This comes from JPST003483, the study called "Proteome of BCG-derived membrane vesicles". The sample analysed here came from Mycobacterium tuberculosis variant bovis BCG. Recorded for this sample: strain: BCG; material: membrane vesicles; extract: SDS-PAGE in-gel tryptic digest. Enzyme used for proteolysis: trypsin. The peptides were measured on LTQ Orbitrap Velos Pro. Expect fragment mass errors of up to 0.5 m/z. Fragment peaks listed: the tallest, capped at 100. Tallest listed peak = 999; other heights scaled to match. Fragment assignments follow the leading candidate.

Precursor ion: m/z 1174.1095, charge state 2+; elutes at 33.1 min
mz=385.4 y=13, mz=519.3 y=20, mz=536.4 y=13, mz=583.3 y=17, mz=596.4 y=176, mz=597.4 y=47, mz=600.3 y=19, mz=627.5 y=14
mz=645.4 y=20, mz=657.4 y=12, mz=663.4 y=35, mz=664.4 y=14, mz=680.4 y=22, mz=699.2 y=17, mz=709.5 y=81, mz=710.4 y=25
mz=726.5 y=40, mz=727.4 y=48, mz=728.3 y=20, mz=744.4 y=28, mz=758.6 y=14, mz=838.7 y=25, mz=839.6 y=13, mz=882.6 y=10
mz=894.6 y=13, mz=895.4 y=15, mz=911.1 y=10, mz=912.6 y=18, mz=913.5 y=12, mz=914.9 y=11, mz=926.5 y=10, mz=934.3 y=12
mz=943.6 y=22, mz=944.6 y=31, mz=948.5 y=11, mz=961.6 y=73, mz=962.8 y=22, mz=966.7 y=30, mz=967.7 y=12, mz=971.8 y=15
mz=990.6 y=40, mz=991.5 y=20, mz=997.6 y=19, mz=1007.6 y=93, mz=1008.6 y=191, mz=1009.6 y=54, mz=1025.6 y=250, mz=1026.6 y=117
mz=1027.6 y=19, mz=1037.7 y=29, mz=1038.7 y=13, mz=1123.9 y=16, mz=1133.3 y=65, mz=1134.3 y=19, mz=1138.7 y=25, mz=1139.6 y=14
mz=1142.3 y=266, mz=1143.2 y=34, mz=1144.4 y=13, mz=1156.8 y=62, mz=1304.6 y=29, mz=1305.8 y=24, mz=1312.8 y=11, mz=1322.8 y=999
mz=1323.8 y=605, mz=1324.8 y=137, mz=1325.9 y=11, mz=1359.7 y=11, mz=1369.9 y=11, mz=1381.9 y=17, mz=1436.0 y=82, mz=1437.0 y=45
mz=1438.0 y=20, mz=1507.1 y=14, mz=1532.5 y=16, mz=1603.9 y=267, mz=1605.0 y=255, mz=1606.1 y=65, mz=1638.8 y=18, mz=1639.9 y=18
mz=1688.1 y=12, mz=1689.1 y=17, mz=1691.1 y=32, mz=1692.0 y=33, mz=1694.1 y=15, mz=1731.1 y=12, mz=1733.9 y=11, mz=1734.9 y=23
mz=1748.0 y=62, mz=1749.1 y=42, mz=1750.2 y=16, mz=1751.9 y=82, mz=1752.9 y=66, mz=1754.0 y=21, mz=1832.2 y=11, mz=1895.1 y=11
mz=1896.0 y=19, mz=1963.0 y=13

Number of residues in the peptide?
23 residues in total.

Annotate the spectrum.
| m/z | ion |
|---|---|
| 596.4 | y5 |
| 709.5 | y6 +I |
| 838.7 | y7 +E |
| 966.7 | y8 +Q |
| 1037.7 | y9 +A |
| 1138.7 | y10 +T |
| 1322.8 | y12 +PS |
| 1436.0 | y13 +I |
| 1603.9 | y15 +PA |
| 1691.1 | y16 +S |
| 1748.0 | y17 +G |
| 744.4 | b8 |
| 1025.6 | b11 +PAI |
| 1751.9 | b18 |
| 1304.6 | y12-H2O |
| 726.5 | b8-H2O |
| 727.4 | b8-NH3 |
| 1007.6 | b11-H2O |
| 1008.6 | b11-NH3 |
| 1734.9 | b18-NH3 |
| 597.4 | y5 isotope |
| 710.4 | y6 isotope |
| 728.3 | b8-NH3 isotope |
| 839.6 | y7 isotope |
| 967.7 | y8 isotope |
| 1009.6 | b11-NH3 isotope |
| 1026.6 | b11 isotope |
| 1038.7 | y9 isotope |
| 1139.6 | y10 isotope |
| 1323.8 | y12 isotope |
| 1437.0 | y13 isotope |
| 1605.0 | y15 isotope |
| 1692.0 | y16 isotope |
| 1749.1 | y17 isotope |
| 1752.9 | b18 isotope |

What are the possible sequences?
GPLNAM[Oxidation]GSPAIPSTAQEIPNPLR - secure

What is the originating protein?
Putative secreted protein (DSJ38_18125, A0A045K965), residues 35 to 57 (shared; other genes: 1).

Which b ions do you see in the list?
b8, b11 and b18.